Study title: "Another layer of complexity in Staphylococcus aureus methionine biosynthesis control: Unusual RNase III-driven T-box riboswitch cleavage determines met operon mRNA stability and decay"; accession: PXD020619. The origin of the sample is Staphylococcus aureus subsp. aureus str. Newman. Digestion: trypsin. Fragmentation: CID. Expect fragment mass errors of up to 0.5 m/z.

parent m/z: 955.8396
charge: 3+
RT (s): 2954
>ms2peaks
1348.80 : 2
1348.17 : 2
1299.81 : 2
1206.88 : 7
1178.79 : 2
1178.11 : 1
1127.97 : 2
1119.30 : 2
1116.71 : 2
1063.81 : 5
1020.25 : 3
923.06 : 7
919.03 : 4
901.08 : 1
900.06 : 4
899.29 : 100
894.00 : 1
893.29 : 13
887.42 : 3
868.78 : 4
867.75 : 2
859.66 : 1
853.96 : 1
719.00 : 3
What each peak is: y14++ (719.00), y17++ (868.78), y18++ (919.03), y20++ (1020.25), y21++ (1063.81), y22++ (1127.97), y24++ (1206.88), y25++ (1299.81), y26+++ (899.29), y27+++ (923.06), y26-H2O+++ (893.29)
Peptide: VAPWGTQSTTTPTTPSK[Label:13C(6)15N(2)]PTTPSK[Label:13C(6)15N(2)]PSTGK[Label:13C(6)15N(2)]
How sure: strong
Modifications: a heavy SILAC label on K17, a heavy SILAC label on K23 and a heavy SILAC label on K28
Molecular formula: C106[13C]18H201N27[15N]6O43
Bonds covered: 10 of 27
From protein: Bifunctional autolysin (atl, A0A0H3K7X7)
Location: 414-441
Protein's organism: Staphylococcus aureus
Measured neutral mass: 2864.497 Da